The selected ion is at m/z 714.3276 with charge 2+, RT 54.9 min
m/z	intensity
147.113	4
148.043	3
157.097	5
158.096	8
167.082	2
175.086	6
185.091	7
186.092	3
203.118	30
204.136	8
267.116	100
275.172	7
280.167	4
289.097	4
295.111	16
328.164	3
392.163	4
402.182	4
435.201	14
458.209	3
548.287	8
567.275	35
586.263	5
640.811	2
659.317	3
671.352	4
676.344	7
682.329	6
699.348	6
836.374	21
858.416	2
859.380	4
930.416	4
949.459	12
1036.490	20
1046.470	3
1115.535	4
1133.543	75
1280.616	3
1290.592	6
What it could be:
* M[Oxidation]FPSLC[Carbamidomethyl]QLC[Carbamidomethyl]AGK: almost certain
Modified residues: oxidation on M1, carbamidomethylation on C6 and carbamidomethylation on C9
Formula: C60H98N16O18S3
Theoretical neutral mass: 1426.6407 Da
Bond coverage: 11 of 11
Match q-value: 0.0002
Neutral mass: 1426.641 Da
Marked peaks:
y(1): 147.113
y(2): 204.136
y(3): 275.172
y(4): 435.201
y(5): 548.287
y(6): 676.344
y(7): 836.374
y(8): 949.459
y(9): 1036.490
y(10): 1133.543
y(10)++: 567.275
y(11): 1280.616
y(11)++: 640.811
b(2): 295.111
b(3): 392.163
y(6)-NH3: 659.317
y(10)-H2O: 1115.535
b(3)-CH4SO: 328.164
a(2): 267.116
parent-CH4SO++: 682.329
internal-PS-CO: 157.097
internal-PS-H2O: 167.082
internal-PS: 185.091
internal-C[Carbamidomethyl]Q: 289.097
internal-LC[Carbamidomethyl]Q: 402.182
internal-PSLC[Carbamidomethyl]: 458.209
internal-PSLC[Carbamidomethyl]Q: 586.263
internal-PSLC[Carbamidomethyl]QL: 699.348

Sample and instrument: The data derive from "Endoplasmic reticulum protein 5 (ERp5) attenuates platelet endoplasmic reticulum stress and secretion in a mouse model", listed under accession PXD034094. The analysed material came from Mus musculus. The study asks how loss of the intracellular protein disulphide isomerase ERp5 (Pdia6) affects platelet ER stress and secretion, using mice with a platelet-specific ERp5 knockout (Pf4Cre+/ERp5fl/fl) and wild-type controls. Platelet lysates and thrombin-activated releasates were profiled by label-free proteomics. Sample conditions: genotype: wild type; material: platelet releasate; treatment: thrombin 0.5 U/ml; time: 5 min; sex: male. Protease: trypsin. The instrument in this experiment was Q Exactive HF; ions were fragmented by HCD.